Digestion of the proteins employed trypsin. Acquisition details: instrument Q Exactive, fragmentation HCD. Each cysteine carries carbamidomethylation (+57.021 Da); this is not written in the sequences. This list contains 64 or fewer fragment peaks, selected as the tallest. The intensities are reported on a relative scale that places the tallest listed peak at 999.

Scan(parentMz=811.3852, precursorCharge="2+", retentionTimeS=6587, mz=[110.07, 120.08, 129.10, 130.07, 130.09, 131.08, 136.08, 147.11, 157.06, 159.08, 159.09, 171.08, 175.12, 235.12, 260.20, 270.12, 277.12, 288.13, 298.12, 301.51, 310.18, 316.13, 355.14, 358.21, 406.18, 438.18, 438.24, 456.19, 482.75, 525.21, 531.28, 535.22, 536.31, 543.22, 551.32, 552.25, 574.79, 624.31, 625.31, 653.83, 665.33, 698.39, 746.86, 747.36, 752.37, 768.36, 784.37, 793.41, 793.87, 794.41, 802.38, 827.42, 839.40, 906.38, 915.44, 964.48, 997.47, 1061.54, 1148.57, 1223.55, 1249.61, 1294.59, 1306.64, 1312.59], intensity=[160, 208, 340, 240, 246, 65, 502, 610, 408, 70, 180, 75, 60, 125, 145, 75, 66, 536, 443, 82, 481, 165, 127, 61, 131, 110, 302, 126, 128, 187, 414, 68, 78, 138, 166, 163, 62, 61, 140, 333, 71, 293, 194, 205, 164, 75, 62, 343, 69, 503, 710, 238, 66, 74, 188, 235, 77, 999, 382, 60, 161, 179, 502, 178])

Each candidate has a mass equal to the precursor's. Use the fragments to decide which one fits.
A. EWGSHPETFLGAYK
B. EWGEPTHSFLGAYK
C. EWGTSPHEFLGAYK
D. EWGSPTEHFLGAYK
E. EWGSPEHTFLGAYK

(C)
Matching the b and y ions to the spectrum gives 12 for A, 12 for B, 19 for C, 14 for D and 12 for E.

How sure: 99%
Assignments: y(1)+ = 147.11 | y(2)+ = 310.18 | y(4)+ = 438.24 | y(5)+ = 551.32 | y(6)+ = 698.39 | y(7)+ = 827.42 | y(8)+ = 964.48 | y(8)++ = 482.75 | y(9)+ = 1061.54 | y(9)++ = 531.28 | y(10)+ = 1148.57 | y(10)++ = 574.79 | y(11)+ = 1249.61 | y(11)++ = 625.31 | y(12)+ = 1306.64 | y(12)++ = 653.83 | y(13)++ = 746.86 | b(2)+ = 316.13 | b(12)+ = 1312.59 | y(1)-H2O+ = 129.10 | y(1)-NH3+ = 130.09 | b(2)-H2O+ = 298.12 | b(3)-H2O+ = 355.14 | b(4)-H2O+ = 456.19 | b(5)-H2O+ = 543.22 | b(8)-H2O+ = 906.38 | b(11)-H2O+ = 1223.55 | b(12)-H2O+ = 1294.59 | a(2)+ = 288.13 | prec-H2O++ = 802.38 | internal GT-CO = 131.08 | internal GT = 159.08 | internal PH = 235.12 | internal EF = 277.12 | internal PHEFL = 624.31 | immonium H = 110.07 | immonium F = 120.08 | immonium Y = 136.08 | immonium W = 159.09 | y(13)++ isotope = 747.36